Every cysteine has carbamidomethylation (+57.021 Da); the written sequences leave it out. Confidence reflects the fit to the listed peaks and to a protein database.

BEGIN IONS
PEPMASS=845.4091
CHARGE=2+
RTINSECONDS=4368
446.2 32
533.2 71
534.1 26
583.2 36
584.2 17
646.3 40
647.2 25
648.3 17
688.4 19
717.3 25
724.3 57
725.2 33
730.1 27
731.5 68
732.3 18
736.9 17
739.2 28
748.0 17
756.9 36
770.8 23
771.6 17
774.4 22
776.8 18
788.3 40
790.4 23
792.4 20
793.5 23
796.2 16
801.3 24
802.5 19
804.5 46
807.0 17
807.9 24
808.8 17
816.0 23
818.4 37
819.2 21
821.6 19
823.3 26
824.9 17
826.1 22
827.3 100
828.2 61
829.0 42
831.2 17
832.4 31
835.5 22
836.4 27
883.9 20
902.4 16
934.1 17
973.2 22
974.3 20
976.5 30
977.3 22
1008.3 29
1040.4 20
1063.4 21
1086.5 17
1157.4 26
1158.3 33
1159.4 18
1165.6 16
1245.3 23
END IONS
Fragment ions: y4 446.2, y5 533.2, y6 646.3, y7 717.3, y8 788.3, y10 976.5, y11 1063.4, y12 2+ 583.2, b9 973.2, b11 1157.4, y9-NH3 or b8 902.4, p-H2O 2+ 836.4, y5 iso1 534.1, y10 iso1 977.3
Possible sequences: {"AFCFTSGMAALSAVTR": "confident"}
Modifications: only the fixed ones | Elemental formula: C73H116N20O22S2 | Calculated monoisotopic mass: 1688.8014 Da | Mass error: +1.3 ppm | Bonds covered: 8 of 15 | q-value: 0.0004 | Measured neutral mass: 1688.804 Da

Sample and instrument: Protein cleavage by trypsin. Fragmentation was done with CID. The fragment scans are low resolution (about ±0.5 m/z).